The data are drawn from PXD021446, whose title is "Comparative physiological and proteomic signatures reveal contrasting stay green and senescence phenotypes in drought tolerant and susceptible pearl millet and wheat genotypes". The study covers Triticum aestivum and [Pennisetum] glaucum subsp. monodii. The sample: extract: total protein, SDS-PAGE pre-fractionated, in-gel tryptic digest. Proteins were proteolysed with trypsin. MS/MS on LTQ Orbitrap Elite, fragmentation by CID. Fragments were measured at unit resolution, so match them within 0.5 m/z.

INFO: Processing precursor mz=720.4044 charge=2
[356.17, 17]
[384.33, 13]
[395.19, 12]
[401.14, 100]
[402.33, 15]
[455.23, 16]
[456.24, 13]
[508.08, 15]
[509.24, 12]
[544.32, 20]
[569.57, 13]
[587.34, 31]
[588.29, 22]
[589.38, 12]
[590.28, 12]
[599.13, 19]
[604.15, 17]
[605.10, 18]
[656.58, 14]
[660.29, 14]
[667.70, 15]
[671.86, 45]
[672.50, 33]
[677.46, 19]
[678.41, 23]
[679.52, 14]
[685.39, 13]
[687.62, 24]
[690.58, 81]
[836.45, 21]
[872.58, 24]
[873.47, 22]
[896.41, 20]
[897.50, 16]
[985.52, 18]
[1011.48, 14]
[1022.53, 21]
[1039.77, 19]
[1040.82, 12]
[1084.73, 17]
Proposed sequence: ILEVLK(carb)NWPER
Match probability: 90%
Molecular formula: C66H106N18O18
Theoretical neutral mass: 1438.7932 Da
Precursor error: +0.7 ppm
Backbone bonds with an ion: 5 of 10
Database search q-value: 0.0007
Stretches of unproven order: I1-E3, K6-N7, P9-R11
Peak identities:
[356.17, 17] "b3"
[384.33, 13] "none"
[395.19, 12] "none"
[401.14, 100] "y3"
[402.33, 15] "y3+i"
[455.23, 16] "b4"
[456.24, 13] "none"
[508.08, 15] "none"
[509.24, 12] "none"
[544.32, 20] "none"
[569.57, 13] "none"
[587.34, 31] "y4"
[588.29, 22] "none"
[589.38, 12] "none"
[590.28, 12] "none"
[599.13, 19] "none"
[604.15, 17] "none"
[605.10, 18] "none"
[656.58, 14] "none"
[660.29, 14] "none"
[667.70, 15] "none"
[671.86, 45] "none"
[672.50, 33] "none"
[677.46, 19] "none"
[678.41, 23] "none"
[679.52, 14] "none"
[685.39, 13] "none"
[687.62, 24] "none"
[690.58, 81] "none"
[836.45, 21] "b7-NH3"
[872.58, 24] "y6"
[873.47, 22] "none"
[896.41, 20] "none"
[897.50, 16] "none"
[985.52, 18] "y7"
[1011.48, 14] "none"
[1022.53, 21] "b8-NH3"
[1039.77, 19] "b8"
[1040.82, 12] "b8+i"
[1084.73, 17] "y8"